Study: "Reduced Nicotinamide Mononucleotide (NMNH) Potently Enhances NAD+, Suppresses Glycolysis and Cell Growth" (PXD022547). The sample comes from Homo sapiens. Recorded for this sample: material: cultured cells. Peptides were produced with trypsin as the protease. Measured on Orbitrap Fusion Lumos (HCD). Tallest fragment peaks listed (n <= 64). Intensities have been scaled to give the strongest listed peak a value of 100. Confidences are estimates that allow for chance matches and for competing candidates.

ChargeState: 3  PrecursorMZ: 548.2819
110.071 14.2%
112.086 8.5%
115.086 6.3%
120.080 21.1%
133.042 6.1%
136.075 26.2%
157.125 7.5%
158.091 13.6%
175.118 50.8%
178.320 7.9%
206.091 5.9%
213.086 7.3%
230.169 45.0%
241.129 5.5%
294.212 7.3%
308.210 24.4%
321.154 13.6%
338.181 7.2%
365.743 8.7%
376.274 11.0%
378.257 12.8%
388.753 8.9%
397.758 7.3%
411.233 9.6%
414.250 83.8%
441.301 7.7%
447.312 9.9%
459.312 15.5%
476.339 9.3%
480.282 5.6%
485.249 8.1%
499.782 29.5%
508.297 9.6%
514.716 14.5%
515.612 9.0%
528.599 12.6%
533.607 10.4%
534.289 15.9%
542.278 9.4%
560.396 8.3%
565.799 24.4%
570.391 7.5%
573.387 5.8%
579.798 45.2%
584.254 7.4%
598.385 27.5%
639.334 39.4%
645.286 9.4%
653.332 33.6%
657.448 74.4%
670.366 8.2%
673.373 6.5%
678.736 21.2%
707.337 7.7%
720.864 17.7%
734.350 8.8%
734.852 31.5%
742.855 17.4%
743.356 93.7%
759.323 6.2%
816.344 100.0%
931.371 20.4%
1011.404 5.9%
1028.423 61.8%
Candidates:
- [TMT6plex]-KTRPDGNC[Carbamidomethyl]FYR: almost certain
Molecular formula: C68[13C]4H112N21[15N]O20S | Calculated mass: 1641.8248 Da | Share of listed intensity explained: 56% | Backbone bonds with an ion: 9 of 10 | Source protein: Ubiquitin thioesterase OTUB1 (OTUB1, Q96FW1) | Position in protein: 84-94 | Taxon: Homo sapiens | Neutral mass: 1641.824 Da | Residues the ladder does not order: K1-T2
Peak identities: [(112.086, "Imm-R-NH3"), (120.080, "Imm-F"), (133.042, "Imm-C(cam)"), (136.075, "Imm-Y"), (158.091, "y1-NH3"), (175.118, "y1"), (213.086, "int(PD)"), (230.169, "whole tag"), (308.210, "b3^2+"), (321.154, "y2-NH3"), (338.181, "y2"), (414.250, "b5^2+"), (441.301, "b2-H2O"), (459.312, "b2"), (485.249, "y3"), (499.782, "b7^2+"), (514.716, "y8^2+"), (542.278, "prec-H2O^3+"), (579.798, "b8^2+"), (584.254, "y9-NH3^2+"), (598.385, "b3-NH3"), (645.286, "y4"), (653.332, "b9^2+"), (759.323, "y5"), (816.344, "y6"), (931.371, "y7"), (1011.404, "y8-NH3"), (1028.423, "y8")]